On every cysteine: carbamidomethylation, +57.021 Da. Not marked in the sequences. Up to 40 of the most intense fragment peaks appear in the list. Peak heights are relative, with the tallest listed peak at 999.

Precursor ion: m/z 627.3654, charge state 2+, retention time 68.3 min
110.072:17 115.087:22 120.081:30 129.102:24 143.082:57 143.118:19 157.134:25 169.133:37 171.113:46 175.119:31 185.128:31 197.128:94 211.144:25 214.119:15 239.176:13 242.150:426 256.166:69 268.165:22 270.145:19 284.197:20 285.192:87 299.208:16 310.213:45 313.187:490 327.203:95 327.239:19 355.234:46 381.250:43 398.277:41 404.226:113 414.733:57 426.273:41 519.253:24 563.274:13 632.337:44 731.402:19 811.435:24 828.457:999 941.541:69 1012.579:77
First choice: AAVAIPVLDATGR
Certainty: secure, 99%
Modifications: none; Calculated mass: 1252.7139 Da; Mass error: +1.8 ppm; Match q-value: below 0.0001; Protein match: GAF domain-containing protein (MXAN_3134, Q1D7N6); Location: 97-109; Neutral mass: 1252.716 Da; Order taken from the database: A10-G12
Assigned peaks: 115.087 a2 | 143.082 b2 | 143.118 internal AV-CO | 157.134 internal AI-CO | 169.133 internal PV-CO | 171.113 internal AV | 175.119 y1 | 185.128 internal AI | 197.128 internal PV | 211.144 internal IP | 242.150 b3 | 284.197 internal VAI | 285.192 a4 | 310.213 internal IPV | 313.187 b4 | 355.234 internal AVAI | 381.250 internal VAIP | 398.277 a5 | 404.226 y4 | 414.733 y8(2+) | 426.273 b5 | 519.253 y5 | 632.337 y6 | 731.402 y7 | 811.435 y8-NH3 | 828.457 y8 | 941.541 y9 | 1012.579 y10

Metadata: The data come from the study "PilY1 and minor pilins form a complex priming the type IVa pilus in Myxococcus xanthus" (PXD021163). organism=Myxococcus xanthus DK 1622. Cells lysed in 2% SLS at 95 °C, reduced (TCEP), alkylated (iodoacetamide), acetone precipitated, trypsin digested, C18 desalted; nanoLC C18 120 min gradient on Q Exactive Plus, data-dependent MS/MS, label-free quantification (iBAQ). Sample conditions: strain: DK1622 derivative. The protease here was trypsin.